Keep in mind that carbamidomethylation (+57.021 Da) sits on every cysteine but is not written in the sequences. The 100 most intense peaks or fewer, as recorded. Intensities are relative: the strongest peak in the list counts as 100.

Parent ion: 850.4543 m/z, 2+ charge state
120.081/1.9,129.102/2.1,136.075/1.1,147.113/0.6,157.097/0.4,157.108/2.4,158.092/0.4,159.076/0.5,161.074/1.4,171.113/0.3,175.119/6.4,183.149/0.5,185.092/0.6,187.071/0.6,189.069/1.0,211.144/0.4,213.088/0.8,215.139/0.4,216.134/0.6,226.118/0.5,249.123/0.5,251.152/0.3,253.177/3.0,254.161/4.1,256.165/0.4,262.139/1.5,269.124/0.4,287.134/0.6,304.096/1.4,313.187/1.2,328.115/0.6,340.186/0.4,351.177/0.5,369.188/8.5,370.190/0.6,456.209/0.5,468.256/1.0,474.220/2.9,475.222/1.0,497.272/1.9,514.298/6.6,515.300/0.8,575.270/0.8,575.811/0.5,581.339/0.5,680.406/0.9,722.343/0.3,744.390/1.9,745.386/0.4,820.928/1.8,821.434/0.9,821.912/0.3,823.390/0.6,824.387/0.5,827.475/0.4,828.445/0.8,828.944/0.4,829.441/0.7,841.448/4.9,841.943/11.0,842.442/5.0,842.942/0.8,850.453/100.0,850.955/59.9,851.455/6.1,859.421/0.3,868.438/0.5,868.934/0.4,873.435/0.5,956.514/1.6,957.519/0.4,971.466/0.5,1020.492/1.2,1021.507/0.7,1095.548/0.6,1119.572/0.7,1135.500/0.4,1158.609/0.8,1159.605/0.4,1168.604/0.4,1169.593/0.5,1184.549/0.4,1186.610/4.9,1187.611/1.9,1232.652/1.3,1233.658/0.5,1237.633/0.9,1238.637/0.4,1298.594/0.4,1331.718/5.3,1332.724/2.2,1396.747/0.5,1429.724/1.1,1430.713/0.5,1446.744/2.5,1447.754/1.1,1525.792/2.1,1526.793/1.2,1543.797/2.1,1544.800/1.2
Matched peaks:
m/z 120.081: imm(F)
m/z 157.108: y1-H2O
m/z 158.092: y1-NH3
m/z 175.119: y1
m/z 183.149: int. PL-CO
m/z 185.092: int. PD-CO
m/z 211.144: int. PL
m/z 213.088: int. PD
m/z 254.161: b2
m/z 287.134: y2-NH3
m/z 340.186: int. EPL
m/z 351.177: b3-H2O
m/z 369.188: b3
m/z 370.190: b3+i
m/z 468.256: b4
m/z 497.272: y4-NH3
m/z 514.298: y4
m/z 515.300: y4+i
m/z 581.339: b5
m/z 680.406: b6
m/z 744.390: y6
m/z 827.475: b7
m/z 841.448: p-H2O^2
m/z 841.943: p-NH3^2
m/z 842.442: p-NH3^2+i
m/z 842.942: p-NH3^2+2i
m/z 850.453: p^2
m/z 850.955: p^2+i
m/z 851.455: p^2+2i
m/z 873.435: y7
m/z 956.514: b8
m/z 957.519: b8+i
m/z 1020.492: y8
m/z 1119.572: y9
m/z 1158.609: a10
m/z 1159.605: a10+i
m/z 1168.604: b10-H2O
m/z 1186.610: b10
m/z 1187.611: b10+i
m/z 1232.652: y10
m/z 1233.658: y10+i
m/z 1331.718: y11
m/z 1332.724: y11+i
m/z 1396.747: b12
m/z 1429.724: y12-NH3
m/z 1446.744: y12
m/z 1447.754: y12+i
m/z 1525.792: b13
m/z 1526.793: b13+i
m/z 1543.797: y13
m/z 1544.800: y13+i
Suggested sequence: RPDVLVFETEPLER
Confidence: 0.99
Modified residues: none
Molecular formula: C76H122N20O24
Theoretical neutral mass: 1698.8941 Da
Mass error: -0.0 ppm
Explained intensity: 87%
Protein: Hydrolase, CocE/NonD family (MXAN_3810, Q1D5T1)
Protein's organism: Myxococcus xanthus
Observed mass: 1698.894 Da
Order taken from the database: T9-E10, P11-L12

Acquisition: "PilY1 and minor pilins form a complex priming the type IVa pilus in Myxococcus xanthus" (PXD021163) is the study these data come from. Origin (species): Myxococcus xanthus DK 1622. The sample: strain: DK1622 derivative. Enzyme used for proteolysis: trypsin. The data come from Q Exactive.